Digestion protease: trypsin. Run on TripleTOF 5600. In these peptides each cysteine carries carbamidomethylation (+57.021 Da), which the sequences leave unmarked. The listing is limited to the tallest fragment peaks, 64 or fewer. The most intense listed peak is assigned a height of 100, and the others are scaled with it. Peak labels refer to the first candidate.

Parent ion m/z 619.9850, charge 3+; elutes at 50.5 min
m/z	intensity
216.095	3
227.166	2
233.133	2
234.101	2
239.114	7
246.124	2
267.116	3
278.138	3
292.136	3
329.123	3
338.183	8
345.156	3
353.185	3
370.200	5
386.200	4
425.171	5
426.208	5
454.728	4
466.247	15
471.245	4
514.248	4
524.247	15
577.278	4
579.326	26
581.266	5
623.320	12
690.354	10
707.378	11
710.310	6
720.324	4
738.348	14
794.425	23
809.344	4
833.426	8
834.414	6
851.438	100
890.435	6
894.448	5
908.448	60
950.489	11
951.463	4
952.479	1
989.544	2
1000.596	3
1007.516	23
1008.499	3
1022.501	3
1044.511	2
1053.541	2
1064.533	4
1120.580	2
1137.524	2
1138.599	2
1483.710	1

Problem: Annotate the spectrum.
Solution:
851.44 b8
908.45 b9
579.33 y4
794.43 y6
1007.52 b10
466.25 y3
524.25 b5
738.35 b7
623.32 b6
950.49 y8
707.38 y5
690.35 y5-NH3
833.43 b8-H2O
338.18 y2
239.11 int. TH
834.41 y7-NH3
890.44 b9-H2O
425.17 b4
426.21 b8^2
454.73 b9^2
720.32 b7-H2O
1064.53 b11

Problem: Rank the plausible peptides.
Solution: GTHEVVDLGVGSQIQYR
Probability correct: 0.99
Competing matches: none found

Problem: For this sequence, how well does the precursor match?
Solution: Error -2.6 ppm vs. calculated m/z 619.9866.

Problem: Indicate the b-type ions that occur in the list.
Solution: b4, b5, b6, b7, b8, b9, b10 and b11.

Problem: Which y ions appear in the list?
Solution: y2, y3, y4, y5, y6 and y8.

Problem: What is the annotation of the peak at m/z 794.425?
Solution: m/z 794.425 is identified as y6, representing the last 6 residues (SQIQYR), charge 1+.